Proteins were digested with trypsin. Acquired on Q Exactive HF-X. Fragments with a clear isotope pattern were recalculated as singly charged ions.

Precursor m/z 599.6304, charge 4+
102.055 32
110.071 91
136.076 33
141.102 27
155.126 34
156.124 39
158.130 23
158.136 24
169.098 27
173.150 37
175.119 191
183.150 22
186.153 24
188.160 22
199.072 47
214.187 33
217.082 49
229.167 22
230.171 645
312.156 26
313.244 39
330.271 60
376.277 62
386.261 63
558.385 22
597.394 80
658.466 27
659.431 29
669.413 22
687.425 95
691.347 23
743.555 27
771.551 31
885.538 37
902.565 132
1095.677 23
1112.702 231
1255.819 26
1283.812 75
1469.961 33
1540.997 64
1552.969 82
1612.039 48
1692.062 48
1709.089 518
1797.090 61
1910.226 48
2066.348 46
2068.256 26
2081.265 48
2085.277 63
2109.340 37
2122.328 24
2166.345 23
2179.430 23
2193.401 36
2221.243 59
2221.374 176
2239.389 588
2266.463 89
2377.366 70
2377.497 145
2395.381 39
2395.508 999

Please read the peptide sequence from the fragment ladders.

Since the precursor at m/z 599.6304 has charge 4+, its neutral mass is 2394.492 Da.

The y ions, taken from the C-terminus, build up from water plus a proton (19.018):
y1 175.119: +156.101 = R
y? 902.565: +727.446 = a gap of unknown composition
y? 1112.702: +210.137 = a gap that fits L/I + P (order open)
y? 1469.961: +357.259 = K(+229.16)
y? 1540.997: +71.036 = A
y? 1612.039: +71.042 = A
y? 1709.089: +97.050 = P
y? 2066.348: +357.259 = K(+229.16)
y? 2179.430: +113.082 = L/I
y? 2266.463: +87.033 = S
What is left from the last y ion to MH+: 129.04 = E

b-ion ladder, read starting at the N-terminus, from a single proton (1.007):
b2 217.082: +216.075 = a gap that fits D + T, or E + S (order open)
b4 687.425: +470.343 = a gap that fits K(+229.16) + L/I (order open)
b? 1283.812: +596.387 = a gap of unknown composition
b? 2122.328: +838.516 = a gap of unknown composition
MH+ less water exceeds the last b ion by 255.16, corresponding to a gap that fits R + V (order open)

Joining the ladders at b 2122.328 and y 902.565: 628.39 = a gap of unknown composition
Joining the ladders at b 2122.328 and y 175.119: 99.06 = V

These steps get as far as ESLK(tmt)PAAK(tmt)[210.137][628.39]VR, leaving the gaps open. Mass does not tell L from I, so L stands for either.

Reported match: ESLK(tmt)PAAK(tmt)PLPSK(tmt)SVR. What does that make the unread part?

The gap of 210.137 is PL, calculated 210.137.
The gap of 628.39 is PSK(tmt)S, calculated 628.375.
Calculated mass 2394.493 Da; observed 2394.492 Da.

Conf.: confident, 99%
Fragment assignments: 175.12 is y1, 902.57 is y6, 1112.70 is y8, 1469.96 is y9, 1541.00 is y10, 1612.04 is y11, 1709.09 is y12, 2066.35 is y13, 2179.43 is y14, 2266.46 is y15, 217.08 is b2, 687.43 is b4, 1283.81 is b8, 2122.33 is b14, 885.54 is y6-NH3, 1095.68 is y8-NH3, 1692.06 is y12-NH3, 199.07 is b2-H2O, 312.16 is b3-H2O, 669.41 is b4-H2O, 102.06 is a1, 659.43 is a4, 1255.82 is a8, 2395.51 is prec, 558.39 is int SLK(tmt), 597.39 is int K(tmt)PAA, 230.17 is cleaved tag